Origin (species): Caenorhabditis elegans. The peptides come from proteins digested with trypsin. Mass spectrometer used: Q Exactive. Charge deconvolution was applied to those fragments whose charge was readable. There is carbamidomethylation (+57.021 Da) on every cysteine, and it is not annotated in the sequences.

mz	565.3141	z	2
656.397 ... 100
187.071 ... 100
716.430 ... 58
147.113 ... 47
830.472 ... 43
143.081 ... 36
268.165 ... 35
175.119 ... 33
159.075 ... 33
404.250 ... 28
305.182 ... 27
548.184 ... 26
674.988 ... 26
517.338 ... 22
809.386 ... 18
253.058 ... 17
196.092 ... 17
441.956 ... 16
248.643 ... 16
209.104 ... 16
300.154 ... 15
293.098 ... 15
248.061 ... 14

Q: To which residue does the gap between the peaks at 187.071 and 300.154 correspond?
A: They sit 113.083 apart, and that matches leucine or isoleucine (L/I) (residue mass 113.084).

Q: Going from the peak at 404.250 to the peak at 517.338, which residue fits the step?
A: With a residue mass of 113.084, leucine or isoleucine (L/I) matches the gap of 113.088.

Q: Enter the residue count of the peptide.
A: Length: 11 residues.

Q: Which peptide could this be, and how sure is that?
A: DALNAQIVASK
Chance of being right: 0.99

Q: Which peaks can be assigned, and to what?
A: 187.07 [b2] | 716.43 [y7] | 147.11 [y1] | 830.47 [y8] | 159.08 [a2] | 404.25 [y4] | 305.18 [y3] | 517.34 [y5] | 300.15 [b3]

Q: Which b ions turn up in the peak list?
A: b2 and b3.

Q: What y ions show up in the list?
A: y1, y3, y4, y5, y7 and y8.